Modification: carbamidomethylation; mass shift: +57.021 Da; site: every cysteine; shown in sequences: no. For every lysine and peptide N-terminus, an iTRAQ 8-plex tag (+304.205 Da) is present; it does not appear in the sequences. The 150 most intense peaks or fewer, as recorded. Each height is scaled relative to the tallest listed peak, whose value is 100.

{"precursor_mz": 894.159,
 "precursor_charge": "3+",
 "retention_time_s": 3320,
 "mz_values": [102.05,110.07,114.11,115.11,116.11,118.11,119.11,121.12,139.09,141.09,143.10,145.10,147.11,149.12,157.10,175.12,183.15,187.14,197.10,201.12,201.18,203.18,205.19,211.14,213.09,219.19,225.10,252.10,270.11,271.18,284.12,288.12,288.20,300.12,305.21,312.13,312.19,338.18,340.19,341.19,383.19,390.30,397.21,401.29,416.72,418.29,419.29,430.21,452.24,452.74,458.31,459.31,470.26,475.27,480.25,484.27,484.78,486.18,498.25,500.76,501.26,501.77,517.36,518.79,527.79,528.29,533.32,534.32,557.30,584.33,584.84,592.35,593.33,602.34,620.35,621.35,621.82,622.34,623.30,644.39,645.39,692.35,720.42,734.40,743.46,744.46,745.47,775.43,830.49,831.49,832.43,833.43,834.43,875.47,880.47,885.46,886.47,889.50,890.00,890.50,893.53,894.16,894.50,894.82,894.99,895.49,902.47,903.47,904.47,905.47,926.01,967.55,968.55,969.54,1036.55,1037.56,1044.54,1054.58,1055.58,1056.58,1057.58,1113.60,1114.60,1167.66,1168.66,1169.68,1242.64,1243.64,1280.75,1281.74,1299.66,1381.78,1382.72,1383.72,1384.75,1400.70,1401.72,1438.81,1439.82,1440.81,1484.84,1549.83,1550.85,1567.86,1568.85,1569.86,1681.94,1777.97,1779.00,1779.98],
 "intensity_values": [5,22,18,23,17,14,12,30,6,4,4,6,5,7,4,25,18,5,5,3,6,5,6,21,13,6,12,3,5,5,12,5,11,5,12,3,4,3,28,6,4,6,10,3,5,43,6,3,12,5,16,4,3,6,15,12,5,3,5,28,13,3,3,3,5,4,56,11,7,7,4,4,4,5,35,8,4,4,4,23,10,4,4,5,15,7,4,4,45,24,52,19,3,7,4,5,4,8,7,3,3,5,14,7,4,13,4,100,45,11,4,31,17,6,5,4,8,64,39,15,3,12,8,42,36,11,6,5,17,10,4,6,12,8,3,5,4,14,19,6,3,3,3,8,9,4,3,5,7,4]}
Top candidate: IDSPDAPLEGTIISHSVWGILR (99%)
Formula: C114[13C]7H194N31[15N]O36
Calculated mass: 2679.4539 Da
Share of listed intensity explained: 81%
Cleavages seen: 19 of 21
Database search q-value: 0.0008
Observed mass: 2679.455 Da
Residues the ladder does not order: P4-D5, P7-L8
Matched peaks:
102.05  E immonium
110.07  H immonium
114.11  reporter ion
115.11  reporter ion
116.11  reporter ion
118.11  reporter ion
119.11  reporter ion
121.12  reporter ion
175.12  y1
183.15  internal-PL-CO
197.10  internal-SH-CO
201.12  internal-IS
211.14  internal-PL
213.09  internal-PD
225.10  internal-SH
270.11  internal-EGT-H2O
271.18  y2-NH3
284.12  internal-PDA
288.12  internal-EGT
288.20  y2
300.12  internal-DSP
312.13  internal-SHS
338.18  internal-ISH
340.19  internal-PLE
341.19  internal-PLE M+1
390.30  a1
397.21  internal-DAPL
401.29  y3
418.29  b1
419.29  b1 M+1
430.21  internal-SVWG
458.31  y4
459.31  y4 M+1
475.27  y8-H2O++
484.27  y8++
484.78  y8++ M+1
498.25  internal-PLEGT
518.79  y9-H2O++
527.79  y9++
528.29  y9++ M+1
533.32  b2
534.32  b2 M+1
584.33  y10++
584.84  y10++ M+1
592.35  a3
602.34  b3-H2O
620.35  b3
621.35  b3 M+1
623.30  internal-PDAPLE
644.39  y5
645.39  y5 M+1
743.46  y6
744.46  y6 M+1
775.43  y14-H2O++
830.49  y7
831.49  y7 M+1
832.43  b5
833.43  b5 M+1
834.43  b5 M+2
885.46  b6-H2O
889.50  y16++
890.00  y16++ M+1
890.50  y16++ M+2
894.16  precursor+++
894.50  precursor+++ M+1
894.82  precursor+++ M+2
903.47  b6
904.47  b6 M+1
905.47  b6 M+2
967.55  y8
968.55  y8 M+1
1036.55  y9-H2O
1037.56  y9-H2O M+1
1054.58  y9
1055.58  y9 M+1
1056.58  y9 M+2
1057.58  y9 M+3
1113.60  b8
1114.60  b8 M+1
1167.66  y10
1168.66  y10 M+1
1242.64  b9
1243.64  b9 M+1
1280.75  y11
1299.66  b10
1381.78  y12
1382.72  b11-H2O
1383.72  b11-H2O M+1
1400.70  b11
1438.81  y13
1439.82  y13 M+1
1440.81  y13 M+2
1549.83  y14-H2O
1550.85  y14-NH3
1567.86  y14
1777.97  y16

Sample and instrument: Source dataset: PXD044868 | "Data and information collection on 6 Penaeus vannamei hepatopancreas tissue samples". Species sampled: Penaeus vannamei. Sample details: material: hepatopancreas; treatment: white spot syndrome virus infection; time: 12 h post infection. The digestion used trypsin. MS used: Q Exactive HF.